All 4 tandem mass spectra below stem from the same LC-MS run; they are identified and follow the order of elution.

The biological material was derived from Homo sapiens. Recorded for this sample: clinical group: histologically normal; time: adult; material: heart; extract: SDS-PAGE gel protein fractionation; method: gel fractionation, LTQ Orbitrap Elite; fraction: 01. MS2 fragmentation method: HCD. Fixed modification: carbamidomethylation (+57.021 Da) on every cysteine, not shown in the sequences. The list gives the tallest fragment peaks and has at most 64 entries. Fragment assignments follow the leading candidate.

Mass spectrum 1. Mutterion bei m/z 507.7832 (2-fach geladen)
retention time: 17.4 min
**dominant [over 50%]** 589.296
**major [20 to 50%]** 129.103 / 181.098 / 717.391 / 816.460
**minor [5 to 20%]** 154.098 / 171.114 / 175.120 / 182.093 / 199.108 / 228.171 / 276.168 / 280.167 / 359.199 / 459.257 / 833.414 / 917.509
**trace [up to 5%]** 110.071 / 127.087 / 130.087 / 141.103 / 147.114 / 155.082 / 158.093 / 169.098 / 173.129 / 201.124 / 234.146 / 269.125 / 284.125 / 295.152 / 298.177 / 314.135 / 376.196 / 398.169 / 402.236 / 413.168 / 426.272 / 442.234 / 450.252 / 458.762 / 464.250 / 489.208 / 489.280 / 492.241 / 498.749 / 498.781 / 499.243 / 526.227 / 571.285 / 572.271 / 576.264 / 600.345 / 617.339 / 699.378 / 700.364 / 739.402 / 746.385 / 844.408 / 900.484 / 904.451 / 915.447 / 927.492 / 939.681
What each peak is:
y_1 +R 175.120
y_2 +T 276.168
y_4 +SE 492.241
y_5 +P 589.296
y_5++ 295.152
y_6 +K 717.391
y_6++ 359.199
y_7 +V 816.460
y_8 +T 917.509
y_8++ 459.257
b_2 +PT 199.108
b_3 +V 298.177
b_4 +K 426.272
b_7 +PSE 739.402
y_1-NH3 158.093
y_5-H2O 571.285
y_5-NH3 572.271
y_6-H2O 699.378
y_6-NH3 700.364
y_8-NH3 900.484
y_8-H2O++ 450.252
b_2-H2O 181.098
b_3-H2O 280.167
a_2 171.114
p-H2O++ 498.781
internal TV-CO 173.129
internal TV 201.124
internal VK 228.171
internal PSE 314.135
internal KPSE 442.234
Peptide call: PTVKPSETR (secure)
Backbone bonds with an ion: 7 of 8; Stretches of unproven order: S6-E7

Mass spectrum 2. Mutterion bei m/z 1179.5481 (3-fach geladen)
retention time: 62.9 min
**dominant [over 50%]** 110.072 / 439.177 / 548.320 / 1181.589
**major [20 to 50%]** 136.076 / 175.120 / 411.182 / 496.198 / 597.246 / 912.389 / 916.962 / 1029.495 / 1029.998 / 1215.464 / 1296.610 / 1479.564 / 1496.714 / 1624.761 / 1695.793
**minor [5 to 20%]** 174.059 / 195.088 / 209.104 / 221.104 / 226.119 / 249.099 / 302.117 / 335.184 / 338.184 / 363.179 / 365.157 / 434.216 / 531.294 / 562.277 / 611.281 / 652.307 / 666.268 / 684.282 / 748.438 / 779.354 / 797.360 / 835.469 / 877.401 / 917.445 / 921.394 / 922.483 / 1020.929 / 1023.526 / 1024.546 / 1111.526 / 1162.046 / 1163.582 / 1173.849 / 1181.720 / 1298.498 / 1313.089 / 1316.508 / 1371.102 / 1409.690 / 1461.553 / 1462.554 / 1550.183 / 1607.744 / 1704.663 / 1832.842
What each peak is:
y_1 +R 175.120
y_2 +Y 338.184
y_4 +PL 548.320
y_6 +SI 748.438
y_7 +S 835.469
y_17++ 916.962
b_1 +(+42.01)-M 174.059
b_2 +Q 302.117
b_3 +H 439.177
b_4 +G 496.198
b_5 +T 597.246
b_6 +S 684.282
b_7 +L 797.360
b_8 +D 912.389
b_16++ 921.394
y_4-NH3 531.294
b_6-H2O 666.268
b_7-H2O 779.354
a_3 411.182
internal HG 195.088
internal HA 209.104
internal PQ 226.119
internal PQH 363.179
internal PQHA 434.216
internal PQHAQ 562.277
imm. H 110.072
imm. Y 136.076
Peptide call: (+42.01)-MQHGTSLDSTDTYPQHAQSLDGTTSSSIPLYR (secure)
Backbone bonds with an ion: 15 of 31; Stretches of unproven order: S9-Q15, A17-S25, S27-I28, P29-L30

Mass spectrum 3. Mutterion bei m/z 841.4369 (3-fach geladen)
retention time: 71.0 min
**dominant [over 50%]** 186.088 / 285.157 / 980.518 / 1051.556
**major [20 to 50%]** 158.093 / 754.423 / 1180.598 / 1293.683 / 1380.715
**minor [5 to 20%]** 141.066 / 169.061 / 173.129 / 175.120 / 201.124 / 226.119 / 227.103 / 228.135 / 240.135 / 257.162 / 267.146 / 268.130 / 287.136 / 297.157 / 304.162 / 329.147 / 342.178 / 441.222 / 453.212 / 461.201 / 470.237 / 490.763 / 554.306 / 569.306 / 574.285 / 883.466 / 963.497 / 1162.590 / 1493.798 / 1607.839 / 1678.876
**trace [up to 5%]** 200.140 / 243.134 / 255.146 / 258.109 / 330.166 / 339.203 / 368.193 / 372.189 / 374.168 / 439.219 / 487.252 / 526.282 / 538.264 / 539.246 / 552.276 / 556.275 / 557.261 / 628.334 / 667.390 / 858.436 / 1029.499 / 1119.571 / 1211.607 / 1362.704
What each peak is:
y_1 +R 175.120
y_2 +E 304.162
y_3 +H 441.222
y_4 +L 554.306
y_5 +I 667.390
y_6 +S 754.423
y_7 +E 883.466
y_8 +P 980.518
y_8++ 490.763
y_9 +A 1051.556
y_9++ 526.282
y_10 +E 1180.598
y_11 +L 1293.683
y_12 +S 1380.715
y_13 +L 1493.798
y_14 +N 1607.839
y_15 +A 1678.876
y_21++ 1119.571
b_2 +NA 186.088
b_3 +V 285.157
b_4 +G 342.178
b_5 +Q 470.237
b_6 +V 569.306
b_11 1029.499
y_2-NH3 287.136
y_8-NH3 963.497
y_10-H2O 1162.590
y_12-H2O 1362.704
b_2-NH3 169.061
b_3-H2O 267.146
b_3-NH3 268.130
b_5-NH3 453.212
b_6-NH3 552.276
b_13-H2O 1211.607
a_2 158.093
a_3 257.162
internal LS-CO 173.129
internal QV-CO 200.140
internal LS 201.124
internal PE 227.103
internal QV 228.135
internal LE 243.134
internal SLE 330.166
internal GQVS 372.189
internal STAN 374.168
Peptide call: NAVGQVSSTANLSLEAPESILHER (secure)
Backbone bonds with an ion: 20 of 23; Stretches of unproven order: N1-A2, S7-T9

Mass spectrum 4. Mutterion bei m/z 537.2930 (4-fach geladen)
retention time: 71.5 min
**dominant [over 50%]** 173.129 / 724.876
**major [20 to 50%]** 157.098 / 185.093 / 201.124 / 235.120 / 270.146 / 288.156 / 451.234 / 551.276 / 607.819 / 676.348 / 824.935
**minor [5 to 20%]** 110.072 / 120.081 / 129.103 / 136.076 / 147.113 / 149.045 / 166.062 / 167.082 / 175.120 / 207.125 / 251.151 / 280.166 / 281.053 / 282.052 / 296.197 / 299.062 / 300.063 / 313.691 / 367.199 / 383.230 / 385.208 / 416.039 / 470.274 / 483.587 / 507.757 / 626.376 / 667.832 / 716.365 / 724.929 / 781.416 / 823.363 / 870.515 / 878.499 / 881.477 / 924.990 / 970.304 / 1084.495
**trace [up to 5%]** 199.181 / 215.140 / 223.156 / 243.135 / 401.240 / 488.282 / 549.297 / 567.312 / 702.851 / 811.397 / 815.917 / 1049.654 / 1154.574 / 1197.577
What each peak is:
y_1 +R 175.120
y_4 +PTP 470.274
y_5 +R 626.376
y_5++ 313.691
y_8++ +WSD 507.757
y_9++ +S 551.276
y_10++ +L 607.819
y_11++ +H 676.348
y_11+++ 451.234
y_12++ +P 724.876
y_12+++ 483.587
y_13++ +L 781.416
y_14++ +S 824.935
y_15++ +L 881.477
y_16++ +S 924.990
b_2 +PS 185.093
b_4 +LS 385.208
y_11-NH3++ 667.832
y_12-NH3++ 716.365
b_2-H2O 167.082
b_3-H2O 280.166
b_4-H2O 367.199
b_6-H2O 567.312
a_2 157.098
internal SL-CO 173.129
internal SL 201.124
internal PH-CO 207.125
internal HL-CO 223.156
internal PH 235.120
internal HL 251.151
internal SLS-H2O 270.146
internal SLS 288.156
internal SLSL 401.240
imm. H 110.072
Peptide call: PSLSLSLPHLSWSDRPTPR (secure)
Backbone bonds with an ion: 13 of 18; Stretches of unproven order: P1-S2, W12-D14, P16-P18